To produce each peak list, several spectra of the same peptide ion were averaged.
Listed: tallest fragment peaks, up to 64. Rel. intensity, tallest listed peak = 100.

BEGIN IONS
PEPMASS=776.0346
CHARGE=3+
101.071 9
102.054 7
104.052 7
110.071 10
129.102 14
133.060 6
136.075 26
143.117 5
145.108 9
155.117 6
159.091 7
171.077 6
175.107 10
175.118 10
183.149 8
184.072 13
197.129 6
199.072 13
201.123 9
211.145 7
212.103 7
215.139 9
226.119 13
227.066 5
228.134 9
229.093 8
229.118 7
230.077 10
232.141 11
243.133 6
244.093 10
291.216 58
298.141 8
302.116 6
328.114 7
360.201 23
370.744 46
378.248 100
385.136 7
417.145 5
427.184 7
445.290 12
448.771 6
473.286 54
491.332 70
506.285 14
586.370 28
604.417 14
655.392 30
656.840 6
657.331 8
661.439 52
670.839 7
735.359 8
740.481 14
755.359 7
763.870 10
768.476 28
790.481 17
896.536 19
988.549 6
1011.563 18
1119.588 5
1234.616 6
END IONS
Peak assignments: {"y1 +K[iTRAQ4plex]": 291.216, "y2 +S": 378.248, "y3 +L": 491.332, "y4 +L": 604.417, "y5 +G": 661.439, "y6 +E": 790.481, "b1 +[iTRAQ4plex]-S": 232.141, "b2 +Q": 360.201, "b3 +L": 473.286, "b4 +L": 586.370, "y8-H3PO4": 988.549, "y9-H3PO4": 1119.588, "y10-H3PO4": 1234.616, "b5-H3PO4": 655.392, "b5-H2O": 735.359, "b6-H3PO4": 768.476, "b7-H3PO4": 896.536, "b8-H3PO4": 1011.563, "a3": 445.290, "int LS": 201.123, "int QD": 244.093, "imm Q": 101.071, "imm E": 102.054, "imm M": 104.052, "whole tag": 145.108}
Match: [iTRAQ4plex]-SQLLS[Phospho]IQDMS[Phospho]EEGLLSK[iTRAQ4plex], 99%
PTMs: an iTRAQ 4-plex tag on the N-terminus, phosphorylation on S5, phosphorylation on S10 and an iTRAQ 4-plex tag on K17
Molecular formula: C87[13C]6H162N22[15N]2O38P2S
Intensity explained: 62%
Cleavages seen: 10 of 16
Residues whose order the peaks leave open: S5-E11

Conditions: The specimen is from Plasmodium falciparum. Ion dissociation was performed by HCD.